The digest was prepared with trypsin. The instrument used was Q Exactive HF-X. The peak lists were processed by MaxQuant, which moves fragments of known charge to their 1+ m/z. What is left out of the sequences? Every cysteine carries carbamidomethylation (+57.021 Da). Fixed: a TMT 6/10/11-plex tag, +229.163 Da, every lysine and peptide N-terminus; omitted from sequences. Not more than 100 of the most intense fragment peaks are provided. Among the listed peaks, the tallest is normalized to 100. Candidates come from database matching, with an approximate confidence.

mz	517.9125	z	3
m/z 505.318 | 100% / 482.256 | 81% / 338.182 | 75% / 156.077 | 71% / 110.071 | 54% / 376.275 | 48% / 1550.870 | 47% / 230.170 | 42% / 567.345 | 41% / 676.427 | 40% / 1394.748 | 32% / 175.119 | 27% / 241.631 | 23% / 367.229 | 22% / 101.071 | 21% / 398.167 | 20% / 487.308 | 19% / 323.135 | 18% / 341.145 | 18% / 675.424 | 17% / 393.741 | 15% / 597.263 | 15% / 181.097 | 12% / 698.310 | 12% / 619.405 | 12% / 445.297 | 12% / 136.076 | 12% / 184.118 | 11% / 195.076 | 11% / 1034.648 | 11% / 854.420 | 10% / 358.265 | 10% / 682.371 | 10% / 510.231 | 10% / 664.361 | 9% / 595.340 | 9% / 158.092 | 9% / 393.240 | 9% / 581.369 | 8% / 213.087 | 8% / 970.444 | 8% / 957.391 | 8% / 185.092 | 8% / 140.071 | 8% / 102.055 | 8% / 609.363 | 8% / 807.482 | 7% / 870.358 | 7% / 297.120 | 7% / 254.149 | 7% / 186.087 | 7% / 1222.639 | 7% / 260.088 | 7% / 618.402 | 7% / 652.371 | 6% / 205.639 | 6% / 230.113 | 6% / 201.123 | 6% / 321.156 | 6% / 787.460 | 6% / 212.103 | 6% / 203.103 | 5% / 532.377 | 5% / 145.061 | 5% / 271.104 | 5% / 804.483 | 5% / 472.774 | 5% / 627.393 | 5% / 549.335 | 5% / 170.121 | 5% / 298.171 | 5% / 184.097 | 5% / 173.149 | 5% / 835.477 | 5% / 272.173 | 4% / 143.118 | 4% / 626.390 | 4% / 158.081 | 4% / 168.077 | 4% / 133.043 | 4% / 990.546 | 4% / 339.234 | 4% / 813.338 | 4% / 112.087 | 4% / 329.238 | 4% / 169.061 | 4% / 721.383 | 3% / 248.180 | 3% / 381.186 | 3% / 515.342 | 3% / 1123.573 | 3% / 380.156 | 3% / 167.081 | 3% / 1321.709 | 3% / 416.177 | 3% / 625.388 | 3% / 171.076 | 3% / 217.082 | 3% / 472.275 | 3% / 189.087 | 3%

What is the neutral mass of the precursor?
Subtract 1.00728 from the m/z and multiply the result by 3: 1550.716 Da.

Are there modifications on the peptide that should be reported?
Negative.

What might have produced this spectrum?
HDISGDTSGDYR (prob. 0.99)

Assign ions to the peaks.
110.071 immonium H | 112.087 immonium R-NH3 | 136.076 immonium Y | 158.092 y1-NH3 | 175.119 y1 | 184.118 b1^2 | 230.170 cleaved tag | 241.631 b2^2 | 260.088 int SGD | 298.171 b3^2 | 321.156 y2-NH3 | 338.182 y2 | 339.234 a1 | 341.145 y6-NH3^2 | 367.229 b1 | 398.167 y7-H2O^2 | 482.256 b2 | 510.231 y4 | 567.345 a3 | 595.340 b3 | 597.263 y5 | 664.361 b4-H2O | 682.371 b4 | 698.310 y6 | 721.383 b5-H2O | 813.338 y7 | 854.420 b6 | 870.358 y8 | 957.391 y9

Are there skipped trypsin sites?
No missed sites.